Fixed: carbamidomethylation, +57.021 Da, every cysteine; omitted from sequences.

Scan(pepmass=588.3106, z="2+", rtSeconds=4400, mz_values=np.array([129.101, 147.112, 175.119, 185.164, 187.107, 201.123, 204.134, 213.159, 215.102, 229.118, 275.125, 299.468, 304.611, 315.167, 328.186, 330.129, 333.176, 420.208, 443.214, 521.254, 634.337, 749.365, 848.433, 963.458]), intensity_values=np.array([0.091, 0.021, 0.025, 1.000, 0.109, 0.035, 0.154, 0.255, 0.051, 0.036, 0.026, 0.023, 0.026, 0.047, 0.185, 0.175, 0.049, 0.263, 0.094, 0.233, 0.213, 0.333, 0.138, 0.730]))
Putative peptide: IVDVN[+0.9840]LTSEGK - 99%
PTMs: deamidation on N5
Share of listed intensity explained: 98%
Cleavages seen: 9 of 10
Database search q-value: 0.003
Annotation: 185.164 a2 | 963.458 y9 | 749.365 y7 | 420.208 y4 | 213.159 b2 | 521.254 y5 | 634.337 y6 | 328.186 b3 | 330.129 int(DVN[+0.9840]) | 204.134 y2 | 848.433 y8 | 187.107 y2-NH3 | 443.214 int(DVN[+0.9840]L) | 129.101 y1-H2O | 215.102 int(VD) | 333.176 y3 | 315.167 y3-H2O | 229.118 int(N[+0.9840]L) | 201.123 int(N[+0.9840]L-CO) | 147.112 y1

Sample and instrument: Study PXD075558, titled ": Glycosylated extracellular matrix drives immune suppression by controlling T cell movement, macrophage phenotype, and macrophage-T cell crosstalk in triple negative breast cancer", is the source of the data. Sample source (organism): Homo sapiens. The enzyme used for digestion was trypsin. Tandem mass spectra were obtained on Q Exactive.